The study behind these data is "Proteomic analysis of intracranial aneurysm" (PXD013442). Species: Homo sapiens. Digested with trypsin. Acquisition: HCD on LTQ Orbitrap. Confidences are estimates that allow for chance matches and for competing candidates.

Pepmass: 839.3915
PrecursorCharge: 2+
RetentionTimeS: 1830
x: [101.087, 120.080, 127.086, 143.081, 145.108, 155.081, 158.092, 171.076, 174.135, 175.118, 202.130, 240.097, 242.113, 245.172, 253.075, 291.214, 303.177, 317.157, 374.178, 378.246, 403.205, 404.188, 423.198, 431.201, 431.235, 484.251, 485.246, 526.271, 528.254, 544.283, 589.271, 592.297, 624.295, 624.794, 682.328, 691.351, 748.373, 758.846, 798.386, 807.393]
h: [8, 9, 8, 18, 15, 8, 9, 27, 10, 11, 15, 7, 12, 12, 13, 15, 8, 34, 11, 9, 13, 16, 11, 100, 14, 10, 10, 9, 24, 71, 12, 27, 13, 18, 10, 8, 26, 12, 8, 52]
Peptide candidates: {"[+144.1021]-GDGGPPGM[+15.9949]TGFP[+15.9949]GAAGR": "low", "[+144.1021]-GDGGPP[+15.9949]GMTGFP[+15.9949]GAAGR": "very low"}
Protein: Collagen alpha-2(I) chain (COL1A2, P08123)
Location: 778-794
Peak labels (top candidate):
b4+: 431.20
y6+: 544.28
precursor-CH4SO++: 807.39
b2+: 317.16
y13-CH4SO++: 592.30
int P[+15.9949]G: 171.08
y8+: 748.37
b5+: 528.25
y13++ M+1: 624.79
int AA: 143.08
cleaved tag: 145.11
b1+: 202.13
y5+: 431.24
y13++: 624.30
a4+: 403.21
int P[+15.9949]GA: 242.11
b3+: 374.18
y1+: 175.12
a1+: 174.14
b7+: 682.33
imm F: 120.08
y1-NH3+: 158.09
y3+: 303.18
int GP: 155.08
int GP-CO: 127.09
y7+: 691.35